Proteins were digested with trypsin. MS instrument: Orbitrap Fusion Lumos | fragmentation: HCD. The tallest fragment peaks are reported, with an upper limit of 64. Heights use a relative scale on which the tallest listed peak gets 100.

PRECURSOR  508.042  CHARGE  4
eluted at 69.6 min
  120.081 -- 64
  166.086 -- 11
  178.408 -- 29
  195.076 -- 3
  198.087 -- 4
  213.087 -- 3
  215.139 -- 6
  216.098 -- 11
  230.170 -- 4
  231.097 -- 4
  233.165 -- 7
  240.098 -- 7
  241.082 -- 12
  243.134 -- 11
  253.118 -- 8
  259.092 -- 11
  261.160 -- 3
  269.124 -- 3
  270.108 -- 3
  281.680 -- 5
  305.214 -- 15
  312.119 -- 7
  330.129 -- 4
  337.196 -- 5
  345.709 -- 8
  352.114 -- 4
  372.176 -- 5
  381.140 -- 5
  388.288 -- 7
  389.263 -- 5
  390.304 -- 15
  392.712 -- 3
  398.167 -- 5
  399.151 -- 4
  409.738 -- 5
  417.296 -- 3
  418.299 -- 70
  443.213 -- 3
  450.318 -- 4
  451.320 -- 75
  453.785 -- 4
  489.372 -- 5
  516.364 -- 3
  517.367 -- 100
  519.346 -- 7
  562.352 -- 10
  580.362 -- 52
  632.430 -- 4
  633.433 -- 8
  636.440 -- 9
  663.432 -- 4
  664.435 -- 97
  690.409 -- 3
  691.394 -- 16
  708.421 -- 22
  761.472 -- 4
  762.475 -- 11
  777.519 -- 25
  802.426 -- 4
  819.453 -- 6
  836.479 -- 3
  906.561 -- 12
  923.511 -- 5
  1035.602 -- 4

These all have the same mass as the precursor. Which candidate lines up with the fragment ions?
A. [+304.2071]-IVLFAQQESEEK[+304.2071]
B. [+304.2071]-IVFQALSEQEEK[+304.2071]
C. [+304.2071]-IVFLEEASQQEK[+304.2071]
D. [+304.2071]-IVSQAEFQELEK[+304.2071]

Answer: C ([+304.2071]-IVFLEEASQQEK[+304.2071]).

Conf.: confident
Identified fragments: 120.081: imm(F) | 198.087: internal SQ-H2O | 215.139: internal LE-CO | 216.098: internal SQ | 231.097: internal EE-CO | 233.165: internal FL-CO | 241.082: internal EE-H2O | 243.134: internal LE | 259.092: internal EE | 261.160: internal FL | 281.680: y2-H2O^2+ | 305.214: tag ion | 312.119: internal EEA-H2O | 330.129: internal EEA | 345.709: y3-H2O^2+ | 372.176: internal LEE | 390.304: a1 | 409.738: y4-H2O^2+ | 418.299: b1 | 443.213: internal LEEA | 451.320: y1 | 489.372: a2 | 517.367: b2 | 562.352: y2-H2O | 580.362: y2 | 636.440: a3 | 664.435: b3 | 690.409: y3-H2O | 691.394: y3-NH3 | 708.421: y3 | 777.519: b4 | 819.453: y4-NH3 | 836.479: y4 | 906.561: b5 | 923.511: y5 | 1035.602: b6